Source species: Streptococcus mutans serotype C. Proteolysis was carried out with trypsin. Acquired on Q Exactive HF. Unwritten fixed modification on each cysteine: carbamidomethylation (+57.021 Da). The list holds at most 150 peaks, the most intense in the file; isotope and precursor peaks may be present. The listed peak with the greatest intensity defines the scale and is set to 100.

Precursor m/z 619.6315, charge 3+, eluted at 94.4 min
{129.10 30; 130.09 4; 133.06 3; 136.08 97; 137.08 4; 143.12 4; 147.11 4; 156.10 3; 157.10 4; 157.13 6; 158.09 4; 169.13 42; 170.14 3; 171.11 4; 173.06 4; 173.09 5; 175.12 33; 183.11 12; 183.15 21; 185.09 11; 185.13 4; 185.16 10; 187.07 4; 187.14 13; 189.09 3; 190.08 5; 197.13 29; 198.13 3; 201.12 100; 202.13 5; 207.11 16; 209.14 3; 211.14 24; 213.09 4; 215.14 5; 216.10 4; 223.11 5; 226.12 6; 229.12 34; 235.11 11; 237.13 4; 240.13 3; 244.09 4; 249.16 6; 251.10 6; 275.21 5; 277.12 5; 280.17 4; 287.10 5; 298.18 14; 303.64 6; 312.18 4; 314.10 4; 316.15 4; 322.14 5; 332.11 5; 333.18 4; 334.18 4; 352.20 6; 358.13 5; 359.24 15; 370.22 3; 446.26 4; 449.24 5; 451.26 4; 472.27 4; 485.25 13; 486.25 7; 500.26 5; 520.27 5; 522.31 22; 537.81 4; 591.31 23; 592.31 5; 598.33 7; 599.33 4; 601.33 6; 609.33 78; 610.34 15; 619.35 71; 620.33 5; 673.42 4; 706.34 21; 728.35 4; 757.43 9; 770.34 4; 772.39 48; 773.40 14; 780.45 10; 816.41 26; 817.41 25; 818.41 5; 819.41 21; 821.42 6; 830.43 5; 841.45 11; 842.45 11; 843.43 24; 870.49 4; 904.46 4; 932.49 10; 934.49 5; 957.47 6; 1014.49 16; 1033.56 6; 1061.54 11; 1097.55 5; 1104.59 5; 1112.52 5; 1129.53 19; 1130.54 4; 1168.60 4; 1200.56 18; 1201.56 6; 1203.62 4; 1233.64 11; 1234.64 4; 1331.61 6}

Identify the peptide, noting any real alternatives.
DISPLMAN(deam)GNAYSYAIR (secure)

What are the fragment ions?
136.08 immonium Y
137.08 immonium Y M+1
157.10 int SP-CO
157.13 int AI-CO
158.09 y1-NH3
173.06 int N(deam)G
175.12 y1
183.15 int PL-CO
185.09 int SP
185.13 int AI
187.07 int AN(deam)
201.12 a2
202.13 a2 M+1
207.11 int AY-CO
211.14 int PL
223.11 int YS-CO
229.12 b2
235.11 int AY
244.09 int AN(deam)G
251.10 int YS
287.10 int N(deam)GN
298.18 int ISP
316.15 b3
322.14 int AYS
358.13 int AN(deam)GN
359.24 y3
522.31 y4
609.33 y5
610.34 y5 M+1
728.35 b7
772.39 y6
773.40 y6 M+1
843.43 y7
957.47 y8
1014.49 y9
1129.53 y10
1130.54 y10 M+1
1200.56 y11
1201.56 y11 M+1
1331.61 y12

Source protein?
Adenine phosphoribosyltransferase (apt, Q8DT95), residues 22 to 38.